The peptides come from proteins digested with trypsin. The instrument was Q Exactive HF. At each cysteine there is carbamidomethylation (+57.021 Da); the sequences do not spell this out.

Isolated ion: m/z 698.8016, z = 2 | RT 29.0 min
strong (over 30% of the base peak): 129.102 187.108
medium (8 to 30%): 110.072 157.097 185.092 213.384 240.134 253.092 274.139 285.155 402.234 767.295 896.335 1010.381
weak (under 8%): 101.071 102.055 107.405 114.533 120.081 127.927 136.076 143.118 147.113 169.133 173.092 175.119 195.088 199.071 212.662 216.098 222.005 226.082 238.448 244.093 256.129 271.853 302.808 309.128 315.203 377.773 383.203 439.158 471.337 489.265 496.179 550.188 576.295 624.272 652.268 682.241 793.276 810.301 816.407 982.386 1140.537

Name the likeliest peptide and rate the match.
  AEQGEHDENISPA 99%

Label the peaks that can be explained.
101.071 is Imm-Q, 102.055 is Imm-E, 110.072 is Imm-H, 157.097 is int(SP-CO), 173.092 is a2, 185.092 is int(SP), 187.108 is y2, 216.098 is int(EN-CO), 226.082 is int(EN-H2O), 244.093 is int(EN), 253.092 is int(HD), 256.129 is y3-H2O, 274.139 is y3, 439.158 is int(GEHD), 496.179 is int(HDEN), 624.272 is a6, 652.268 is b6, 767.295 is b7, 896.335 is b8, 982.386 is a9, 1010.381 is b9

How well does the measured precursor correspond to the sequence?
m/z calculated: 698.8024. Resulting error: -1.1 ppm.

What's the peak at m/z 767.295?
The ion at m/z 767.295 is b7, corresponding to the first 7 residues (AEQGEHD), charge 1+.